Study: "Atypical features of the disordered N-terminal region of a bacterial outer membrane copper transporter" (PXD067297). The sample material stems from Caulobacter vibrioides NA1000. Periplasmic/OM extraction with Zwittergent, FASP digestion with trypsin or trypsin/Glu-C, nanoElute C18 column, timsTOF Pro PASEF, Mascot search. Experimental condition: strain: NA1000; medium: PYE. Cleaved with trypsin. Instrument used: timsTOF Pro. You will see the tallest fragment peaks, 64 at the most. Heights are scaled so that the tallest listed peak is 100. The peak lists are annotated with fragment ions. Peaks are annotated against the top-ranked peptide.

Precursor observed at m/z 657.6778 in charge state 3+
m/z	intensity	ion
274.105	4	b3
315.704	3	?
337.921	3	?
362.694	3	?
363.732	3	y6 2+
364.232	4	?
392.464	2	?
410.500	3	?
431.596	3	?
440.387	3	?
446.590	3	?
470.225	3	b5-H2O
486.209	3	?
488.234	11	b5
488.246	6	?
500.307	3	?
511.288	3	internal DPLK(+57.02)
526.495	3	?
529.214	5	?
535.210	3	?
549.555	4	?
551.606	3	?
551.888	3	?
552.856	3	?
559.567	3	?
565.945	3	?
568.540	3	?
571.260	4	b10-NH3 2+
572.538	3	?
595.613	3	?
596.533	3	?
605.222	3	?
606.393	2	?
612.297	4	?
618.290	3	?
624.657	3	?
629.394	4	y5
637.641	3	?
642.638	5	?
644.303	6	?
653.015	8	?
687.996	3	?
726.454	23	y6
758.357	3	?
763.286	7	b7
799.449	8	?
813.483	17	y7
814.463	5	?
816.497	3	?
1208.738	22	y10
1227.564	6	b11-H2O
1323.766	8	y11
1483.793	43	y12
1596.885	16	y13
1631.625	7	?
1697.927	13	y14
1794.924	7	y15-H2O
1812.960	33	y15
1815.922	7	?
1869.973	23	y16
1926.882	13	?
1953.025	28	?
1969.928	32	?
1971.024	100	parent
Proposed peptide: TGDTLC(+57.02)DPLK(+57.02)SPVILER (confidence 70%) or something unlisted (confidence 30%)